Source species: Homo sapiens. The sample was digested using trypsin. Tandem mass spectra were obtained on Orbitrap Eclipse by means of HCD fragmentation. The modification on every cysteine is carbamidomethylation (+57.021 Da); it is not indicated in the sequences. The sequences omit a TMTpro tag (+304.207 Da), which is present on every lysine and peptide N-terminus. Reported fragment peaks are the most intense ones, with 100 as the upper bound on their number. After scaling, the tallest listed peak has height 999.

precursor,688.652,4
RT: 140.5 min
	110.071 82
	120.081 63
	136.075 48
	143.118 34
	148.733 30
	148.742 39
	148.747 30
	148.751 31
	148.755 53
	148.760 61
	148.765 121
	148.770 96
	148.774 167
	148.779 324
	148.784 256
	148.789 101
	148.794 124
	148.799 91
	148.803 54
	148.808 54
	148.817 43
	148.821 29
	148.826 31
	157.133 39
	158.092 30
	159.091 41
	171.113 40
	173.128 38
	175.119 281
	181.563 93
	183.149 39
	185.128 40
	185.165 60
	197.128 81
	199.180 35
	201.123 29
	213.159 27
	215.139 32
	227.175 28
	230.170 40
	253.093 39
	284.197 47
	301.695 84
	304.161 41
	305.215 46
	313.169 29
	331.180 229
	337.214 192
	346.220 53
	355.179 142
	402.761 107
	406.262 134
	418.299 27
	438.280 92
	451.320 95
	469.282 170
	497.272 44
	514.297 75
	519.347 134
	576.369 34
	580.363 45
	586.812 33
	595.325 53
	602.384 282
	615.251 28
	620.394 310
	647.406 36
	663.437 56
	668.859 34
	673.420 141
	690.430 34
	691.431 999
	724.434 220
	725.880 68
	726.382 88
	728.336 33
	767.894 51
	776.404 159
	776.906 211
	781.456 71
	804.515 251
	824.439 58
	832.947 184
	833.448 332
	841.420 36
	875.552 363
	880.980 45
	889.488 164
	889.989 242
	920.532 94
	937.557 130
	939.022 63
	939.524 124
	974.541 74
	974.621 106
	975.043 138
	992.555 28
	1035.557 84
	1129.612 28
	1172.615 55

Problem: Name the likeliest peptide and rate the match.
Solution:
1) TLTAIAVILTNFHDGRPLPIER - 99%

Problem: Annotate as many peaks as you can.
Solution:
  691.431 b4
  875.552 b6
  833.448 y14^2 M+1
  620.394 b3
  602.384 b3-18
  175.119 y1
  804.515 b5
  889.989 y15^2 M+1
  724.434 y6
  776.906 y13^2 M+1
  832.947 y14^2
  469.282 y8^2
  889.488 y15^2
  776.404 y13^2
  673.420 b4-18
  975.043 y17^2 M+1
  519.347 b2
  406.262 b1
  937.557 y8
  939.524 y16^2 M+1
  974.621 b7
  920.532 y8-17
  726.382 y12^2 M+1
  1035.557 y9-17
  110.071 Imm-H
  197.128 LT-18 internal
  514.297 y4
  974.541 y17^2
  725.880 y12^2
  120.081 Imm-F
  939.022 y16^2
  185.165 VI-28 internal
  824.439 y14-17^2
  663.437 a4
  1172.615 y10-17
  595.325 y10^2
  767.894 y13-17^2
  284.197 IAV internal
  305.215 intact tag
  880.980 y15-17^2
  497.272 y4-17
  304.161 y2
  171.113 AV internal
  185.128 AI internal
  157.133 AI-28 internal
  253.093 HD internal
  199.180 IL-28 internal
  143.118 AV-28 internal
  668.859 y11^2
  586.812 y10-17^2
  215.139 LT internal
  158.092 y1-17
  227.175 IL internal
  213.159 VI internal

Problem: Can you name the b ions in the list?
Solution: b1, b2, b3, b4, b5, b6 and b7.

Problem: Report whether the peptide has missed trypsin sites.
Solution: Missed sites: 0.

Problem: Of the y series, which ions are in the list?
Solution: y1, y2, y4, y6, y8, y10, y11, y12, y13, y14, y15, y16 and y17.

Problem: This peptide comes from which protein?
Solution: Helicase-like transcription factor (HLTF, Q14527), residues 301 to 322.